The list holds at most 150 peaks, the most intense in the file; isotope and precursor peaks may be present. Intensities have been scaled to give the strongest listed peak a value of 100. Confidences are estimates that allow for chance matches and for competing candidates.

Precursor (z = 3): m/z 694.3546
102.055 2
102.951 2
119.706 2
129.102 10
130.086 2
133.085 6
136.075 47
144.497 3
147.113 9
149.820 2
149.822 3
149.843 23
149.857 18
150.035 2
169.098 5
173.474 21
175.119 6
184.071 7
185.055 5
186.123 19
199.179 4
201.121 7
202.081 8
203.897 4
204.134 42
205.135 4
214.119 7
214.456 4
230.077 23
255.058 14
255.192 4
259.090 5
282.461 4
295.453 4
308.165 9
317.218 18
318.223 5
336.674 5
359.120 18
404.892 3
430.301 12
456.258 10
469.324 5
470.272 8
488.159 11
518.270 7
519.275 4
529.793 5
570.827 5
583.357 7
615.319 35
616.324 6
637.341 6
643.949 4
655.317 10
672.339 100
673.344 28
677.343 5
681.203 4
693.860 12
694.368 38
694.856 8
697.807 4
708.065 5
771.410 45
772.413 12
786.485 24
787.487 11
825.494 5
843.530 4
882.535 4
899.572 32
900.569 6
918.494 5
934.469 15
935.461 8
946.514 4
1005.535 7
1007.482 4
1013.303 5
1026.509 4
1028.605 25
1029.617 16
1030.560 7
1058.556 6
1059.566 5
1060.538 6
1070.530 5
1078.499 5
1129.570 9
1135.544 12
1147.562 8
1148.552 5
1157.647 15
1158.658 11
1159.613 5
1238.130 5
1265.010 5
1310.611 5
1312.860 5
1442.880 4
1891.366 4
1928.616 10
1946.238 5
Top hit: NVK[GG]YVDLGGSYVGPTQNR (0.99)
Modifications: a diglycine remnant of ubiquitin on K3
Molecular formula: C90H141N27O30
Calculated monoisotopic mass: 2080.0338 Da
Share of listed intensity explained: 38%
Protein: Amine oxidase [flavin-containing] B (Maob, Q8BW75)
Position in protein: 50-67
Neutral mass: 2080.042 Da
Residues whose order the peaks leave open: N1-V2, Y4-L7, T15-N17
Fragment assignments:
immonium Y	136.075
y1	175.119
internal-GGS-H2O	184.071
a2	186.123
internal-GGS	202.081
b2	214.119
y5²⁺	308.165
y6²⁺	336.674
b3	456.258
y4	518.270
y4 iso1	519.275
y5	615.319
y5 iso1	616.324
y6-NH3	655.317
y6	672.339
y6 iso1	673.344
y7	771.410
y7 iso1	772.413
y8	934.469
b7	946.514
b9	1060.538
b10-H2O	1129.570
y11	1135.544
b10	1147.562
b11	1310.611

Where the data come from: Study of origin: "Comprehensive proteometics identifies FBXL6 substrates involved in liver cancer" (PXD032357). Sample from Mus musculus. Sample conditions: material: liver tissue; health: normal tissue. The proteins underwent trypsin digestion. Note that the data were acquired on Orbitrap Fusion with HCD fragmentation.